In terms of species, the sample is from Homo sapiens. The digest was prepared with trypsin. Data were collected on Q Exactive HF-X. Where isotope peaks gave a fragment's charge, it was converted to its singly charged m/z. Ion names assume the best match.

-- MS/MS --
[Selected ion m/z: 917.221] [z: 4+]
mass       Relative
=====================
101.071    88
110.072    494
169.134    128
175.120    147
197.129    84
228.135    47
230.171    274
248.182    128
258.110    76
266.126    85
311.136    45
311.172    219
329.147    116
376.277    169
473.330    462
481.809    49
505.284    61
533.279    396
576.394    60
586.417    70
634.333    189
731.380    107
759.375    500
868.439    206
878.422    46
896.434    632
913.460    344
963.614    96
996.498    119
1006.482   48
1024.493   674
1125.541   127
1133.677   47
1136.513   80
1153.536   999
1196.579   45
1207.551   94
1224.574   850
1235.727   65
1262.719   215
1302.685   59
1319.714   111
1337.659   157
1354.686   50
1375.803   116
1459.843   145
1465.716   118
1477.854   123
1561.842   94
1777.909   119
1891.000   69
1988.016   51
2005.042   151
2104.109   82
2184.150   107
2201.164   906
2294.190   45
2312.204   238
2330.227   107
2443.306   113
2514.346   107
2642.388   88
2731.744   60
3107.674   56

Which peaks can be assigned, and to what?
175.12 y1 +R; 634.33 y5; 1319.71 y11; 1561.84 y13 +LE; 1777.91 y15 +SE; 1891.00 y16 +L; 2005.04 y17 +N; 2104.11 y18 +V; 2201.16 y19 +P; 2642.39 y23; 533.28 b3 +[TMT6plex]-SSE; 759.38 b5 +PE; 896.43 b6 +H; 1024.49 b7 +Q; 1153.54 b8 +E; 1224.57 b9 +A; 1337.66 b10 +L; 1465.72 b11 +Q; 1302.69 y11-NH3; 1988.02 y17-NH3; 2184.15 y19-NH3; 2312.20 y20-NH3; 878.42 b6-H2O; 1006.48 b7-H2O; 1136.51 b8-NH3; 1207.55 b9-NH3; 505.28 a3; 731.38 a5; 868.44 a6; 996.50 a7; 1125.54 a8; 1196.58 a9; 169.13 int PV-CO; 197.13 int PV; 228.14 int NL; 258.11 int QE; 266.13 int HQ; 311.14 int QEA-H2O; 311.17 int PVN; 329.15 int QEA; 101.07 imm Q; 110.07 imm H; 230.17 tag ion

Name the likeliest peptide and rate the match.
1) [TMT6plex]-SSEPEHQEALQPVNLSELESIVTERPQFSR | 99%

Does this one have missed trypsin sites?
Missed cleavages: none.

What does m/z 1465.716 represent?
It is b11 at m/z 1465.716: the first 11 residues (SSEPEHQEALQ), charge 1+.

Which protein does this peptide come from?
Nesprin-2 (SYNE2, Q8WXH0), residues 4349 to 4378.